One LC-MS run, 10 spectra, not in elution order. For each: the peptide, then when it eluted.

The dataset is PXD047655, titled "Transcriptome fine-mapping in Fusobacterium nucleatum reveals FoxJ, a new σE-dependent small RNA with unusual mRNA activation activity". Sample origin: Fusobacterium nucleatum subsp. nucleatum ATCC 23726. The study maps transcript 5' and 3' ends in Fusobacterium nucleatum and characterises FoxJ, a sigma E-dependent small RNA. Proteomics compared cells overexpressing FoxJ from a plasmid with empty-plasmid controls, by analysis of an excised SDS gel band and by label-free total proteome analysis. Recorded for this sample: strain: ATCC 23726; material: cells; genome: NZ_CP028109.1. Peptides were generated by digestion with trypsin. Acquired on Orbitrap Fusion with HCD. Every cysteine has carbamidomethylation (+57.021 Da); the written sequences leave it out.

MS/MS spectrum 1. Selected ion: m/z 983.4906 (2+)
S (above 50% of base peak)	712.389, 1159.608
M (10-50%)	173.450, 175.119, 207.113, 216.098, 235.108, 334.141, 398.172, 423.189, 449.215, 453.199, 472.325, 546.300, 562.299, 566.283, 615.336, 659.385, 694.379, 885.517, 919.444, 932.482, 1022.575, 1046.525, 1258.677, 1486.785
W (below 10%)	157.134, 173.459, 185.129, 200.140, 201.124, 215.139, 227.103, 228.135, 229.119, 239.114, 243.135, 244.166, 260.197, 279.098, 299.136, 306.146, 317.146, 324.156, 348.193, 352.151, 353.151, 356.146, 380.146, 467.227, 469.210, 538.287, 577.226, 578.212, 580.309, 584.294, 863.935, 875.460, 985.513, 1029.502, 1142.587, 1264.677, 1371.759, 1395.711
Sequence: TNTYDLVLNGSEIGGGSIR
Posterior probability: 90%
Other contenders: none in contention
Fragment assignments:
175.119  y1
216.098  b2
228.135  int IGG
299.136  b3-18
317.146  b3
380.146  int TYD
546.300  y6
577.226  b5-18
578.212  b5-17
580.309  y12^2
659.385  y7
875.460  y9
932.482  y10
1029.502  y11-17
1046.525  y11
1142.587  y12-17
1159.608  y12
1258.677  y13
1371.759  y14
1486.785  y15
Likely co-fragmented peptide: YAYAIEYDYVPPEEIK (2+), giving b2 235.108, y2 260.197, b3 398.172, b4 469.210, y5 615.336, y6 712.389
Elution time: 91.6 minutes

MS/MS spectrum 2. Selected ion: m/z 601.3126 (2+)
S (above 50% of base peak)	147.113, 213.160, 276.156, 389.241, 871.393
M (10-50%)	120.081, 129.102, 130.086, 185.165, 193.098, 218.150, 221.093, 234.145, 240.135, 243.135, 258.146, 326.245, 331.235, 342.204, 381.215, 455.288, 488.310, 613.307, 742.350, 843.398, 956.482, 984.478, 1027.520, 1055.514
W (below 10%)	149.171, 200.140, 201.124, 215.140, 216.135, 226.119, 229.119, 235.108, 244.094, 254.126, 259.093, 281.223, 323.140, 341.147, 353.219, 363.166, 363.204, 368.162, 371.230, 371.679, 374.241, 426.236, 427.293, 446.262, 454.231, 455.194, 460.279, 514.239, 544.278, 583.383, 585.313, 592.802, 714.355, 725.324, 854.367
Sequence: NRENVEELAK
Posterior probability: 99%
Other contenders: none in contention
Fragment assignments:
129.102  y1-18
130.086  y1-17
147.113  y1
200.140  y2-18
201.124  y2-17
218.150  y2
254.126  b2-17
331.235  y3
363.166  b6-17^2
371.679  b6^2
460.279  y4
514.239  b4
585.313  a5
592.802  precursor-17^2
613.307  b5
714.355  a6
725.324  b6-17
742.350  b6
843.398  a7
854.367  b7-17
871.393  b7
956.482  a8
984.478  b8
1027.520  a9
1055.514  b9
Elution time: 36.5 minutes

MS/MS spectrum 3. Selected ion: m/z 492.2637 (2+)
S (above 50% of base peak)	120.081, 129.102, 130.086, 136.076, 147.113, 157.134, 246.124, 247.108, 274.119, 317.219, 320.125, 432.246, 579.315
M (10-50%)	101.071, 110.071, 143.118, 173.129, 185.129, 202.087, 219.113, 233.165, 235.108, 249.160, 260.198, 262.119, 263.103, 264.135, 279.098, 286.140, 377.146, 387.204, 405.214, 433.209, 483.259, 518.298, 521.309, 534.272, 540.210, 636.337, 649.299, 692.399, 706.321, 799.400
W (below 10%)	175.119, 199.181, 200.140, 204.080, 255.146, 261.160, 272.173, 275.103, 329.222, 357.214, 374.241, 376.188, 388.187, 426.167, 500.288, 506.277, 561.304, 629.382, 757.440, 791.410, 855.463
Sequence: QYLFDGLK
Posterior probability: 99%
Other contenders: none in contention
Fragment assignments:
101.071  a1
120.081  immonium F
129.102  y1-18
130.086  y1-17
136.076  immonium Y
147.113  y1
233.165  int LF-28
235.108  int FD-28
260.198  y2
261.160  int LF
263.103  int FD
264.135  a2
274.119  b2-18
275.103  b2-17
286.140  int DGL
317.219  y3
320.125  int FDG
376.188  int LFD
387.204  b3-18
388.187  b3-17
405.214  b3
432.246  y4
433.209  int LFDG
483.259  precursor-18^2
534.272  b4-18
561.304  y5-18
579.315  y5
649.299  b5-18
692.399  y6
706.321  b6-18
855.463  y7
Elution time: 79.8 minutes

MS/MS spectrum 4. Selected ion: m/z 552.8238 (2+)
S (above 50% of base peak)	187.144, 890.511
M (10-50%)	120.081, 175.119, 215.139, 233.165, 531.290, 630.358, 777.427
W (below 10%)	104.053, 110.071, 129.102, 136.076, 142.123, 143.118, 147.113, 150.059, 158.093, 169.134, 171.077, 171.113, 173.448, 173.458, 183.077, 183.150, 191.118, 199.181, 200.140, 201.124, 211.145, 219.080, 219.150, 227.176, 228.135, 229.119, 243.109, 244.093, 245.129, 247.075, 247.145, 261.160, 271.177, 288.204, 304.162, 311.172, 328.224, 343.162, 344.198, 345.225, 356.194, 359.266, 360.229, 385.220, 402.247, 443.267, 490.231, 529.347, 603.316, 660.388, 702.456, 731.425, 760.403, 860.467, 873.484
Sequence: TILFVENIR
Posterior probability: 99%
Other contenders: none in contention
Fragment assignments:
120.081  immonium F
158.093  y1-17
175.119  y1
187.144  a2
199.181  int IL-28
200.140  int NI-28
201.124  int VE-28
215.139  b2
219.150  int FV-28
227.176  int IL
228.135  int NI
229.119  int VE
233.165  int LF-28
244.093  int EN
247.145  int FV
261.160  int LF
271.177  y2-17
288.204  y2
328.224  b3
343.162  int VEN
360.229  int LFV
385.220  y3-17
402.247  y3
490.231  int FVEN
531.290  y4
630.358  y5
760.403  y6-17
777.427  y6
873.484  y7-17
890.511  y7
Elution time: 89.8 minutes

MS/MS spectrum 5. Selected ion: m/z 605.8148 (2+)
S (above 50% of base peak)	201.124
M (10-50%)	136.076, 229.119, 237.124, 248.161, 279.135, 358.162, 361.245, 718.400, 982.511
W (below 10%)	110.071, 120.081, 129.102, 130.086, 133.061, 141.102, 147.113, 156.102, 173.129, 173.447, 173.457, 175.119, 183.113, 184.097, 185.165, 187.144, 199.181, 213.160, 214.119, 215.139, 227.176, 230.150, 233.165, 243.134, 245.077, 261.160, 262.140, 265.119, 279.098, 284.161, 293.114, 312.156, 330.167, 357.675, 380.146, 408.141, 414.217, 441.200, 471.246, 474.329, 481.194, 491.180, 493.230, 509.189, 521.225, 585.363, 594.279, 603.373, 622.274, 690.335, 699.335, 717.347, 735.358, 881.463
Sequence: DITYDELLTK
Posterior probability: 99%
Other contenders: none in contention
Fragment assignments:
129.102  y1-18
130.086  y1-17
136.076  immonium Y
147.113  y1
187.144  int IT-28
199.181  int LL-28
201.124  a2
215.139  int IT
227.176  int LL
229.119  b2
230.150  y2-18
237.124  int TY-28
243.134  int EL
245.077  int DE
248.161  y2
265.119  int TY
279.098  int YD
312.156  b3-18
330.167  b3
358.162  int DEL
361.245  y3
380.146  int TYD
408.141  int YDE
471.246  int DELL
474.329  y4
493.230  b4
509.189  int TYDE
521.225  int YDEL
585.363  y5-18
603.373  y5
718.400  y6
881.463  y7
982.511  y8
Elution time: 83.7 minutes

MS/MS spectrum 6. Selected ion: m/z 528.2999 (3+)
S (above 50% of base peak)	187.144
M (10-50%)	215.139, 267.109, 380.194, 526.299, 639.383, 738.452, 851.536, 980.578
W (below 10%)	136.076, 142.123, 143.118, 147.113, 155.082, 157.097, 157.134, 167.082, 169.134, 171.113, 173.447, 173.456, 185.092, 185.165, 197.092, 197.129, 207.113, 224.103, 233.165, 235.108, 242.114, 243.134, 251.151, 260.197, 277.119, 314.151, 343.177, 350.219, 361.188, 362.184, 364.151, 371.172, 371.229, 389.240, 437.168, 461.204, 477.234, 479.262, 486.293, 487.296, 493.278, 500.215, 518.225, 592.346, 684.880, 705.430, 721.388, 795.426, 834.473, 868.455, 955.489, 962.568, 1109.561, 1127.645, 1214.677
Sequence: TLGPSFEIVLHEIK
Posterior probability: 99%
Other contenders: none in contention
Fragment assignments:
143.118  int LG-28
147.113  y1
155.082  int GP
157.097  int PS-28
167.082  int PS-18
171.113  int LG
185.092  int PS
187.144  a2
197.129  b2-18
207.113  int SF-28
215.139  b2
224.103  int GPS-18
235.108  int SF
242.114  int GPS
243.134  int EI
251.151  int LH
260.197  y2
267.109  int HE
277.119  int FE
350.219  int VLH
362.184  int LHE-18
364.151  int SFE
371.229  y3-18
380.194  int LHE
389.240  y3
461.204  int PSFE
477.234  int SFEI
479.262  int VLHE
493.278  int LHEI
526.299  y4
639.383  y5
684.880  y12^2
738.452  y6
851.536  y7
962.568  y8-18
980.578  y8
1127.645  y9
1214.677  y10
Elution time: 106.2 minutes

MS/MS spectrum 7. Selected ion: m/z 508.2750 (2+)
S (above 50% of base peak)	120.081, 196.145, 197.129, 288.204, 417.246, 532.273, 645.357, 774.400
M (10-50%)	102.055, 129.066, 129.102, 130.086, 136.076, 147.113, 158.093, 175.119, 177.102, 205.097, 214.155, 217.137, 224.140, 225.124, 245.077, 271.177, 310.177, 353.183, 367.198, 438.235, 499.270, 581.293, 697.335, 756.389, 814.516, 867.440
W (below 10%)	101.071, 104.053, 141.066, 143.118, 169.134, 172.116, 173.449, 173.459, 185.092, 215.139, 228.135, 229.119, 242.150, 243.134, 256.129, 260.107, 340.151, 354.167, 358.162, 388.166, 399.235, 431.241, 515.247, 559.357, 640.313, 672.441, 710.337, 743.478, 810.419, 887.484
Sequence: QIELDELR
Posterior probability: 99%
Other contenders: none in contention
Fragment assignments:
101.071  a1
102.055  immonium E
158.093  y1-17
175.119  y1
214.155  a2
215.139  int IE-28
224.140  b2-18
225.124  b2-17
229.119  int LD
242.150  b2
243.134  int IE
245.077  int DE
271.177  y2-17
288.204  y2
340.151  int ELD-18
353.183  b3-18
354.167  b3-17
358.162  int ELD
399.235  y3-18
417.246  y3
499.270  precursor-18^2
515.247  y4-17
532.273  y4
581.293  b5-18
645.357  y5
710.337  b6-18
756.389  y6-18
774.400  y6
887.484  y7
Likely co-fragmented peptide: FGIGMAAGYK (2+), giving y1 147.113, b2 205.097, y2 310.177, y3 367.198, y4 438.235, y6 640.313, y7 697.335, y8 810.419, y9 867.440
Elution time: 70.7 minutes

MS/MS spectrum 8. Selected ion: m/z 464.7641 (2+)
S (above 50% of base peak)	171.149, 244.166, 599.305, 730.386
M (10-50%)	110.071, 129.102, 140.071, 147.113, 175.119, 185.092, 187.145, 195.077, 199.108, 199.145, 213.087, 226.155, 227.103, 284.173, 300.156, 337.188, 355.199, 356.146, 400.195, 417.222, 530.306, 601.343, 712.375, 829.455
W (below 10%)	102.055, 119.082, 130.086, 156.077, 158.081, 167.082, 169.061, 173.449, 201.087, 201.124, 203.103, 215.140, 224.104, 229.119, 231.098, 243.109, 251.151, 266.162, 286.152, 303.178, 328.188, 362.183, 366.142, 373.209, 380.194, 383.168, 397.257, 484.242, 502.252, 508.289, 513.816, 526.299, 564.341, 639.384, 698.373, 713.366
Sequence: VVEAINQR
Posterior probability: 99%
Other contenders: none in contention
Fragment assignments:
102.055  immonium E
171.149  a2
175.119  y1
199.145  b2
286.152  y2-17
300.156  int VEA
303.178  y2
328.188  b3
400.195  y3-17
417.222  y3
530.306  y4
601.343  y5
712.375  y6-18
713.366  y6-17
730.386  y6
829.455  y7
Likely co-fragmented peptide: ETVPEEPK (2+), giving y1 147.113, b2 231.098, y2 244.166, y3 373.209, y4 502.252, y5 599.305, y6 698.373
Elution time: 34.6 minutes

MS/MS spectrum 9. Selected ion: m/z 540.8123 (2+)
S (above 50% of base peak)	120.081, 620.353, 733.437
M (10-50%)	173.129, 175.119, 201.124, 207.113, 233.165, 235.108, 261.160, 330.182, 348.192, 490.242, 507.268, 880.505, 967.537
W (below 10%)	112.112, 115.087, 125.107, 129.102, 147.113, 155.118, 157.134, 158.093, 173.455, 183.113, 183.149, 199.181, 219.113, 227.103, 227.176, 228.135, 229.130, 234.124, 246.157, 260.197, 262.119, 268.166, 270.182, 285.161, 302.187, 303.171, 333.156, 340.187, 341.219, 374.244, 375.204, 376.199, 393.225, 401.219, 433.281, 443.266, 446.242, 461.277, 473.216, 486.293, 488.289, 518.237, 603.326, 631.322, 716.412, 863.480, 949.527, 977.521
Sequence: LSFLLNFAR
Posterior probability: 99%
Other contenders: none in contention
Fragment assignments:
120.081  immonium F
158.093  y1-17
173.129  a2
175.119  y1
183.113  b2-18
199.181  int LL-28
201.124  b2
207.113  int SF-28
219.113  int FA
227.176  int LL
228.135  int LN
229.130  y2-17
233.165  int FL-28
234.124  int NF-28
235.108  int SF
246.157  y2
261.160  int FL
262.119  int NF
330.182  b3-18
333.156  int NFA
341.219  int LLN
348.192  b3
374.244  int FLL
375.204  int LNF
376.199  y3-17
393.225  y3
433.281  a4
443.266  b4-18
446.242  int LNFA
461.277  b4
488.289  int FLLN
490.242  y4-17
507.268  y4
603.326  y5-17
620.353  y5
716.412  y6-17
733.437  y6
863.480  y7-17
880.505  y7
949.527  y8-18
967.537  y8
Elution time: 110.2 minutes

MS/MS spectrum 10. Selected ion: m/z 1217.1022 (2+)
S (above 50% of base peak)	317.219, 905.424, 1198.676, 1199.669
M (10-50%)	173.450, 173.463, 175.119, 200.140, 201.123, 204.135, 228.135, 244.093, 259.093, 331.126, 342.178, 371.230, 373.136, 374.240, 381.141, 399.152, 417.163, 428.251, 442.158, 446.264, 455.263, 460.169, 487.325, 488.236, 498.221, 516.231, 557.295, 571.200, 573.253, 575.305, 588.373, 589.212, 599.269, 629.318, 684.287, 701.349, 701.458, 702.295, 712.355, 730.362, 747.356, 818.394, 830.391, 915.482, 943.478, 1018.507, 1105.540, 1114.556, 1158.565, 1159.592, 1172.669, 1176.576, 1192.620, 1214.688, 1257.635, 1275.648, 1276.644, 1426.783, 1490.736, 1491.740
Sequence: KIESNEEISQVASISAGDEEIGK
Posterior probability: 99%
Other contenders: none in contention
Fragment assignments:
204.135  y2
244.093  int AGD
317.219  y3
331.126  int ESN
371.230  b3
373.136  int NEE
428.251  y4-18
446.264  y4
460.169  int ESNE
557.295  y5-18
575.305  y5
629.318  b11^2
701.349  b6
747.356  y7
818.394  y8
830.391  b7
905.424  y9
915.482  a8
943.478  b8
1018.507  y10
1105.540  y11
1158.565  b10
1176.576  y12
1257.635  b11
1275.648  y13
1490.736  y15
1491.740  y15 iso1
Elution time: 74.7 minutes